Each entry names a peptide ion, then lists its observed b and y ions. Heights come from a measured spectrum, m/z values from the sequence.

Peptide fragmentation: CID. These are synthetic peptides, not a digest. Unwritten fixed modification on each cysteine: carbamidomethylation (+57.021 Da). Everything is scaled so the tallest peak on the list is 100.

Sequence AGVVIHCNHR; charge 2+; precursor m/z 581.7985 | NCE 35
175.119 3 y1
228.134 14 b3
312.178 5 y2
327.203 21 b4
362.159 16 y5(2+)
369.192 1 b7(2+)
418.701 28 y6(2+)
426.221 15 y3
440.287 7 b5
468.235 31 y7(2+)
494.743 2 b9(2+)
517.769 14 y8(2+)
546.280 7 y9(2+)
577.346 5 b6
586.251 8 y4
723.310 100 y5
737.376 10 b7
836.394 46 y6
851.419 4 b8
935.463 9 y7
988.478 16 b9

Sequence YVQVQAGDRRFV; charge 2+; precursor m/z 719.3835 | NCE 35
263.139 4 b2
391.198 18 b3
410.725 3 y7(2+)
421.256 9 y3
490.266 8 b4
524.288 4 y9(2+)
577.357 100 y4
587.310 22 b10(2+)
588.318 6 y10(2+)
618.325 5 b5
660.844 8 b11(2+)
689.362 11 b6
692.384 4 y5
861.410 23 b8
1017.511 3 b9

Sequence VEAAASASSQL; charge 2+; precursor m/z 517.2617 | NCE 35
229.118 7 b2
260.160 8 y2
300.155 12 b3
347.193 18 y3
371.193 16 b4
434.225 71 y4
442.230 92 b5
505.262 70 y5
529.262 33 b6
592.294 100 y6
600.299 57 b7
663.331 20 y7
687.331 21 b8
734.368 8 y8
774.363 6 b9
805.405 8 y9
902.421 27 b10

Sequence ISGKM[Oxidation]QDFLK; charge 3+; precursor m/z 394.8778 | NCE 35
201.123 7 b2
386.240 1 b4
388.684 6 b7(2+)
407.265 2 y3
491.755 50 y8(2+)
518.760 1 b9(2+)
535.271 100 y9(2+)

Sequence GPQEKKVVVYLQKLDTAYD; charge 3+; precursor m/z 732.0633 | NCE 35
297.108 10 y2
412.183 1 b4
433.758 3 b8(2+)
469.193 3 y4
483.293 8 b9(2+)
564.824 6 b10(2+)
584.220 2 y5
615.306 3 y10(2+)
621.366 17 b11(2+)
664.840 7 y11(2+)
668.373 2 b6
685.396 12 b12(2+)
697.304 2 y6
714.374 4 y12(2+)
749.443 6 b13(2+)
767.441 3 b7
805.985 5 b14(2+)
825.399 7 y7
863.499 20 b15(2+)
866.509 5 b8
892.004 2 y15(2+)
914.022 12 b16(2+)
949.541 100 b17(2+)
953.457 8 y8
956.525 2 y16(2+)
965.578 6 b9
1031.073 15 b18(2+)
1066.542 5 y9
1128.641 2 b10
1229.605 5 y10
1241.725 1 b11
1328.673 1 y11

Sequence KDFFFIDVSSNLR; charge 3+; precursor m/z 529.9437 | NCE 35
175.119 3 y1
201.627 2 y3(2+)
244.129 2 b2
245.143 1 y4(2+)
288.203 17 y2
338.193 13 y6(2+)
343.171 2 b5(2+)
391.198 3 b3
395.706 13 y7(2+)
399.713 17 b6(2+)
402.246 16 y3
452.248 14 y8(2+)
457.226 24 b7(2+)
489.278 45 y4
506.761 82 b8(2+)
538.266 6 b4
550.277 26 b9(2+)
576.310 100 y5
593.793 4 b10(2+)
599.317 3 y10(2+)
650.814 9 b11(2+)
672.851 2 y11(2+)
675.378 11 y6
685.334 29 b5
707.356 4 b12(2+)
730.364 2 y12(2+)
790.405 20 y7
798.419 15 b6
913.445 33 b7
1012.514 6 b8